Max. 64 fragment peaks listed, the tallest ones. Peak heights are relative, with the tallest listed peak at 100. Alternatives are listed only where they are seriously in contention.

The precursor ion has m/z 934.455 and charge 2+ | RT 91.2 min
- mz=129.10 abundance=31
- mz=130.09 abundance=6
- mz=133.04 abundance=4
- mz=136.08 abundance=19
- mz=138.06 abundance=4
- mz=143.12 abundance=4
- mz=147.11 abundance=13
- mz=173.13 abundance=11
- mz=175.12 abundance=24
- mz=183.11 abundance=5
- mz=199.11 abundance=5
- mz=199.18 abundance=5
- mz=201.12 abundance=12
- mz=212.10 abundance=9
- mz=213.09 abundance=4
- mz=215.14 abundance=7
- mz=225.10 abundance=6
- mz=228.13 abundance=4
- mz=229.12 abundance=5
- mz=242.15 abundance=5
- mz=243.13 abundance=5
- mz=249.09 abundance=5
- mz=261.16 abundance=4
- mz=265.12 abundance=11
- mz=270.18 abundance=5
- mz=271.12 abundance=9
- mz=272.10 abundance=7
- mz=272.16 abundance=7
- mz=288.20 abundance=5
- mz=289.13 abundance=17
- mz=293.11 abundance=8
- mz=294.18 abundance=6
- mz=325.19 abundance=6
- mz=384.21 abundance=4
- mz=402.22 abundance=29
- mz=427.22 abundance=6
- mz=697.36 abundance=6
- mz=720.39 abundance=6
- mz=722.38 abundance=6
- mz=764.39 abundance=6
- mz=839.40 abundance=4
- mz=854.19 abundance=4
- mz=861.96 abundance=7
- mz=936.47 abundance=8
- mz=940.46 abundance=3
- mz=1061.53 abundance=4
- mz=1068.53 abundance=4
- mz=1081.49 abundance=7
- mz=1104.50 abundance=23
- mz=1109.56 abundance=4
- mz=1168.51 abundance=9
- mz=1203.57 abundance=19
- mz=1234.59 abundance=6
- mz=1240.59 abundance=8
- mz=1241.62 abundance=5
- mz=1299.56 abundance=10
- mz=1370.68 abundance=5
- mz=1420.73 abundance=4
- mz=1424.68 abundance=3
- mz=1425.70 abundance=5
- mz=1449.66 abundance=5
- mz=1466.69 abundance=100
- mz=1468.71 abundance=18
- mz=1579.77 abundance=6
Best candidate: C[+57.0215]KIPETAQTVC[+57.0215]EYIR
ID confidence: almost certain
Calculated monoisotopic mass: 1866.8968 Da
Intensity explained: 49%
Bonds covered: 8 of 14
Protein: DUF3800 domain-containing protein (G4LX23)
Organism: Schistosoma mansoni
Measured neutral mass: 1866.895 Da
Ion assignments: 1466.69 -> y12, 402.22 -> b3, 175.12 -> y1, 136.08 -> imm(Y), 289.13 -> b2, 201.12 -> int TV, 265.12 -> int EY-CO, 173.13 -> int TV-CO, 271.12 -> b2-H2O, 1240.59 -> y10, 293.11 -> int EY, 272.10 -> b2-NH3, 1579.77 -> y13, 1449.66 -> y12-NH3, 288.20 -> y2, 183.11 -> int TV-H2O, 1068.53 -> y8, 133.04 -> a1, 384.21 -> b3-H2O, 839.40 -> y6, 940.46 -> y7

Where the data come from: Source species: Schistosoma mansoni. The sample: material: male head; time: adult, 45 days after mouse infection; sex: male. Peptides were produced with trypsin as the protease.